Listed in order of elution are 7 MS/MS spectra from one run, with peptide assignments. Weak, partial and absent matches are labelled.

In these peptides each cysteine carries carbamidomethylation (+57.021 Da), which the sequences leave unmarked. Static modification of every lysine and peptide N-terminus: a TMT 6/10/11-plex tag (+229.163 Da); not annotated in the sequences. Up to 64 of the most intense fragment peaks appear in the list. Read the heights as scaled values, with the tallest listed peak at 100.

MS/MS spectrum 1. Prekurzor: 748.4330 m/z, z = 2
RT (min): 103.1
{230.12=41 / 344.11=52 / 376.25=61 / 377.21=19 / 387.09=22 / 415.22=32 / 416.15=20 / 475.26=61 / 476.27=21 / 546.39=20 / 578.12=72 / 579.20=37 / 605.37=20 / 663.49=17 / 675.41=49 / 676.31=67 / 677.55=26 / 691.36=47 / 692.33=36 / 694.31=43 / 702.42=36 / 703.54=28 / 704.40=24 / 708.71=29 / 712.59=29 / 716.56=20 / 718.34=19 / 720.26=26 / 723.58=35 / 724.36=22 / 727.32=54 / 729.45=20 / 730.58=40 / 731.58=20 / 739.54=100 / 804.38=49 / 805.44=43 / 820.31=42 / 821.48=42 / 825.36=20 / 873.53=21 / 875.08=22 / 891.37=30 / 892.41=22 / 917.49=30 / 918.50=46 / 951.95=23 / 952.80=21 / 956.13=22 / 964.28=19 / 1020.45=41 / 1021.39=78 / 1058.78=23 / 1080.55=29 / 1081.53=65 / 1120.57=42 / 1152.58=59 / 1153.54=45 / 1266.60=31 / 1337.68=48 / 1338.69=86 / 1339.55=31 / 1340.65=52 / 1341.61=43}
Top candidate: NAYIEAEVK picked at isotope +1
Confidence: 0.99
Modified residues: only the fixed ones | Elemental formula: C62[13C]8H113N13[15N]2O20 | Protein's organism: Mus musculus | Stretches of unproven order: none
Matched peaks: 376.25: y(1), 475.26: y(2), 675.41: y(4), 804.38: y(5), 917.49: y(6), 1080.55: y(7), 344.11: b(1), 415.22: b(2), 578.12: b(3), 691.36: b(4), 820.31: b(5), 891.37: b(6), 1020.45: b(7), 387.09: a(2), 377.21: y(1) isotope, 476.27: y(2) isotope, 579.20: b(3) isotope

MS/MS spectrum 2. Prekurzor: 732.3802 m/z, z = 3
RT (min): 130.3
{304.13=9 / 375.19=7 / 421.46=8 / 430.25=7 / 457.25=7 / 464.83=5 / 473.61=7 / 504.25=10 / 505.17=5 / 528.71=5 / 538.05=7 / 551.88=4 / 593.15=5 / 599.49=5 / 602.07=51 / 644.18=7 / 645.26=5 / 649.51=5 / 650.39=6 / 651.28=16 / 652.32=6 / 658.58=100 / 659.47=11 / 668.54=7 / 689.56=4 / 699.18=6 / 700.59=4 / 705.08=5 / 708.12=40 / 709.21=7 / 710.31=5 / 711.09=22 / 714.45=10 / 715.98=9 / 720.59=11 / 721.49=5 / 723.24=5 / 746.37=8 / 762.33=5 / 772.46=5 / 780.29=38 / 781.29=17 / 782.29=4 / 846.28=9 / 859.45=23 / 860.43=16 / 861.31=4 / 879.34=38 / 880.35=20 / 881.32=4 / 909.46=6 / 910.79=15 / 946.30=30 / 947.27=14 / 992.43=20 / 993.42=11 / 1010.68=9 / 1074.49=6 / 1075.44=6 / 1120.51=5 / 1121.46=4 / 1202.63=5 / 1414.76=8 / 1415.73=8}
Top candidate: VQTSTLSQQLVEM[Oxidation]EAER picked at isotope +1
Confidence: 0.99
Modified residues: oxidation on M13 | Elemental formula: C88[13C]4H157N24[15N]O34S | Protein's organism: Mus musculus | Stretches of unproven order: V1-Q2, T3-T5, S7-Q8
Matched peaks: 304.13: y(2), 375.19: y(3), 504.25: y(4), 651.28: y(5), 780.29: y(6), 879.34: y(7), 992.43: y(8), 1120.51: y(9), 457.25: b(2), 746.37: b(5), 859.45: b(6), 1074.49: b(8), 1202.63: b(9), 602.07: b(9) 2+, 658.58: b(10) 2+, 1414.76: b(11), 708.12: b(11) 2+, 772.46: b(12) 2+, 846.28: b(13) 2+, 910.79: b(14) 2+, 946.30: b(15) 2+, 1010.68: b(16) 2+, 762.33: y(6)-H2O, 551.88: y(9)-H2O 2+, 715.98: y(12)-H2O 2+, 649.51: b(10)-H2O 2+, 652.32: y(5) isotope, 781.29: y(6) isotope, 860.43: b(6) isotope, 880.35: y(7) isotope, 993.42: y(8) isotope, 1121.46: y(9) isotope, 1415.73: b(11) isotope

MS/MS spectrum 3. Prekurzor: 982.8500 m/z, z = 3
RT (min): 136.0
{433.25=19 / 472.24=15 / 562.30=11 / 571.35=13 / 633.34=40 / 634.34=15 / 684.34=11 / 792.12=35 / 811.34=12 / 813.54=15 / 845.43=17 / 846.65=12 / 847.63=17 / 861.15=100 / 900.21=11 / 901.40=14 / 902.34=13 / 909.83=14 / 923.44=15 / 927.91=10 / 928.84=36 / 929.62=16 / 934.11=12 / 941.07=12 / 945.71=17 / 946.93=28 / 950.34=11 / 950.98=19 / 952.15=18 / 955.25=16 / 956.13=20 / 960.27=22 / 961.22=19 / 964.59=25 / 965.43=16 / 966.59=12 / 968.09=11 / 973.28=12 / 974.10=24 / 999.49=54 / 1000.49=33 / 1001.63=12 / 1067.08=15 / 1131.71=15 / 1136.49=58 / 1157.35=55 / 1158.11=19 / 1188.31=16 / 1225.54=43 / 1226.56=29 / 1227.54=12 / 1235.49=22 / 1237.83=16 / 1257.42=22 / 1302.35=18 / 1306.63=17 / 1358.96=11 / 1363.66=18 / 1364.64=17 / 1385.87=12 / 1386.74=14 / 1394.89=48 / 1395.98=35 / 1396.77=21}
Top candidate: LEVLECSSSEKPEPGPDAEGK picked at isotope +1
Confidence: 0.99
Modified residues: only the fixed ones | Elemental formula: C118[13C]12H212N27[15N]3O44S | Protein's organism: Mus musculus | Stretches of unproven order: C6-S8, S9-E10, P14-G15, P16-D17, G20-K21
Matched peaks: 433.25: y(2), 562.30: y(3), 633.34: y(4), 845.43: y(6), 999.49: y(8), 1225.54: y(10), 792.12: y(11) 2+, 900.21: y(13) 2+, 1067.08: y(16) 2+, 1131.71: y(17) 2+, 1188.31: y(18) 2+, 1237.83: y(19) 2+, 1302.35: y(20) 2+, 472.24: b(2), 571.35: b(3), 684.34: b(4), 813.54: b(5), 1363.66: b(10), 861.15: b(11) 2+, 909.83: b(12) 2+, 974.10: b(13) 2+, 1157.35: b(17) 2+, 1257.42: b(19) 2+, 634.34: y(4) isotope, 1000.49: y(8) isotope, 1226.56: y(10) isotope, 1364.64: b(10) isotope

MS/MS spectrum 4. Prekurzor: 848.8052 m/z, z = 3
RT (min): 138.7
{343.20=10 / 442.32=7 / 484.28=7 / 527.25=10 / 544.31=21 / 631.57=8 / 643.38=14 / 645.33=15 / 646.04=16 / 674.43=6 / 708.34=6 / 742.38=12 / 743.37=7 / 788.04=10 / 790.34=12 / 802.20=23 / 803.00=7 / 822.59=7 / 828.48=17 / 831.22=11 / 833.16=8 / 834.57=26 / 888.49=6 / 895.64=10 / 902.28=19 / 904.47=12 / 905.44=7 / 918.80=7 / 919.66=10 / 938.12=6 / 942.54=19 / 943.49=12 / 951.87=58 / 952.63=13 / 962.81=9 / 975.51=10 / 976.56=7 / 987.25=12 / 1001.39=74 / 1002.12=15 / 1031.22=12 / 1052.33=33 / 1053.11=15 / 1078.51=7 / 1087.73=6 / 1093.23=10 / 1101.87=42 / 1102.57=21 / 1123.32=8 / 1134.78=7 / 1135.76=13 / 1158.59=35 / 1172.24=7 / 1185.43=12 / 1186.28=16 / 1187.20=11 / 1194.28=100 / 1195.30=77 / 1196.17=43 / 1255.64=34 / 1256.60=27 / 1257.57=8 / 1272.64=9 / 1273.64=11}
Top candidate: unassigned

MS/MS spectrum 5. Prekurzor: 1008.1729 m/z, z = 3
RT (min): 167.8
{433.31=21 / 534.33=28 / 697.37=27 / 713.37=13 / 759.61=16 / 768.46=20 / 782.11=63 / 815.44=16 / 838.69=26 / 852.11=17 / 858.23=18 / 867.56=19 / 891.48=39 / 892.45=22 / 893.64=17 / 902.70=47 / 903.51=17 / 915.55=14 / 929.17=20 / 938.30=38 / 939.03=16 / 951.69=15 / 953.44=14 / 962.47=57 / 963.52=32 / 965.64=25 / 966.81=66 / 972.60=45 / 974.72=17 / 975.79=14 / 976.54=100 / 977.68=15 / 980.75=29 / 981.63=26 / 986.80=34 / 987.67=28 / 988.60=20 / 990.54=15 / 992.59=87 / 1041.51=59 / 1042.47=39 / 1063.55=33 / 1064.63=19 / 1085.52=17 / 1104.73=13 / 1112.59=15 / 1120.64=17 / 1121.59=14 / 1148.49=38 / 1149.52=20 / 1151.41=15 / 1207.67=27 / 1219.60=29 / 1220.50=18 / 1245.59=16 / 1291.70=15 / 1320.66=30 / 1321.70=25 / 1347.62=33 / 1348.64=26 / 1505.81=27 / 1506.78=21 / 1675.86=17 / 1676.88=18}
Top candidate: QAFTDVATGSLGQGLGAACGM[Dioxidation]AYTGK
Confidence: 0.90
Modified residues: dioxidation on M21 | Elemental formula: C123[13C]8H210N32[15N]2O43S2 | Protein's organism: Mus musculus | Stretches of unproven order: Q1-V6, G12-Q13, G16-A17, C19-M21, G25-K26
Matched peaks: 433.31: y(2), 534.33: y(3), 697.37: y(4), 768.46: y(5), 1148.49: y(8), 1219.60: y(9), 1347.62: y(11), 759.61: y(13) 2+, 852.11: y(15) 2+, 980.75: y(18) 2+, 891.48: b(6), 962.47: b(7), 1063.55: b(8), 1120.64: b(9), 1207.67: b(10), 1320.66: b(11), 1505.81: b(13), 782.11: b(14) 2+, 1675.86: b(15), 838.69: b(15) 2+, 902.70: b(17) 2+, 938.30: b(18) 2+, 929.17: b(18)-H2O 2+, 892.45: b(6) isotope, 963.52: b(7) isotope, 1064.63: b(8) isotope, 1121.59: b(9) isotope, 1149.52: y(8) isotope, 1220.50: y(9) isotope, 1321.70: b(11) isotope, 1348.64: y(11) isotope, 1506.78: b(13) isotope, 1676.88: b(15) isotope

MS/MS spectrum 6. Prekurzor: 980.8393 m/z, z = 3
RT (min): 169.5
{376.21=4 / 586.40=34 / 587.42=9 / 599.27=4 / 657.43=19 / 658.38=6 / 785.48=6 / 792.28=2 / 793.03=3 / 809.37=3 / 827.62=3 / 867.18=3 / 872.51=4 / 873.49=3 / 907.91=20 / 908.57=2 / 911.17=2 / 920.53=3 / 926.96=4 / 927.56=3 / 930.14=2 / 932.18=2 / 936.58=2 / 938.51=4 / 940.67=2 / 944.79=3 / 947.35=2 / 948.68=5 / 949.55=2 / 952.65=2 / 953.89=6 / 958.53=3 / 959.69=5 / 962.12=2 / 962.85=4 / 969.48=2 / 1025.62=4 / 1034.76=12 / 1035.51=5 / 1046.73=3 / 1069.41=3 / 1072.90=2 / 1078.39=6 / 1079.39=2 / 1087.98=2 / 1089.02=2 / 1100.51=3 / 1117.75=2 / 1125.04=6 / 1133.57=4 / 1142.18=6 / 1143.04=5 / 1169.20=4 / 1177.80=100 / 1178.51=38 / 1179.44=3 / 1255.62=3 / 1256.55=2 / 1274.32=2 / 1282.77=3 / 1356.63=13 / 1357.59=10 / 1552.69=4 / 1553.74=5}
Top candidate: GIYVM[Oxidation]ESDDTPVTDADLSQAPIK picked at isotope +1
Confidence: 0.99
Modified residues: oxidation on M5 | Elemental formula: C122[13C]8H209N27[15N]2O45S | Protein's organism: Mus musculus | Stretches of unproven order: G1-M5, S7-D9, P11-V12, D14-A15, D16-L17, P21-I22
Matched peaks: 376.21: y(1), 586.40: y(3), 657.43: y(4), 785.48: y(5), 872.51: y(6), 1100.51: y(8), 809.37: b(5), 938.51: b(6), 1255.62: b(9), 1356.63: b(10), 1552.69: b(12), 827.62: b(13) 2+, 1034.76: b(17) 2+, 1142.18: b(19) 2+, 1177.80: b(20) 2+, 1282.77: b(22) 2+, 587.42: y(3) isotope, 658.38: y(4) isotope, 1256.55: b(9) isotope, 1357.59: b(10) isotope

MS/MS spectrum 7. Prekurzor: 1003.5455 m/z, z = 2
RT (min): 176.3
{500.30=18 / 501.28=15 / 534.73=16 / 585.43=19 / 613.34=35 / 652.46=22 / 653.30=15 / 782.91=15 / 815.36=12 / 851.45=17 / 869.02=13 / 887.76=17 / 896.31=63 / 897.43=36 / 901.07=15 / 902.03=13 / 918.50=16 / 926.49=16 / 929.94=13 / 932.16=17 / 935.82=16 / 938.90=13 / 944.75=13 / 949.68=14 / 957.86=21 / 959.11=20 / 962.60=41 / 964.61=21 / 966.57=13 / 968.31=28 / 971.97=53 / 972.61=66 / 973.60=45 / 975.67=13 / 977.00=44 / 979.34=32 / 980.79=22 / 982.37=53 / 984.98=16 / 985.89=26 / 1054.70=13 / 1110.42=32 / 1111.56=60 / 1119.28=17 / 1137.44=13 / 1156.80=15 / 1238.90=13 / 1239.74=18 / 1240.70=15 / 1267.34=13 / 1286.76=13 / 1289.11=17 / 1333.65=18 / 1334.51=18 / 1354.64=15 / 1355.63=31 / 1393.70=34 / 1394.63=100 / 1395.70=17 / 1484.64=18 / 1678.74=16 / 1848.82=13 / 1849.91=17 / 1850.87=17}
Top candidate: VGNLPADITEDEFK
Confidence: 0.35
Matched peaks: 652.46: y(3), 896.31: y(5), 1110.42: y(7), 1393.70: y(10), 500.30: b(3), 613.34: b(4), 1239.74: b(10), 1354.64: b(11), 585.43: a(4), 897.43: y(5) isotope, 1240.70: b(10) isotope

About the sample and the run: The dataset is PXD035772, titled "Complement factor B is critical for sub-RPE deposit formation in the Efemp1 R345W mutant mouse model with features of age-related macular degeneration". Organism of origin: Mus musculus. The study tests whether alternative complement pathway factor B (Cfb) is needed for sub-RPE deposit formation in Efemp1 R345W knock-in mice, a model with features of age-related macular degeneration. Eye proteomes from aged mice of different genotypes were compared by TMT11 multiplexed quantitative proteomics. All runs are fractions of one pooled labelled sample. The proteins had been digested by trypsin. Precursors were fragmented using CID; instrument: Orbitrap Fusion Lumos. Fragment m/z values are accurate only to about 0.5.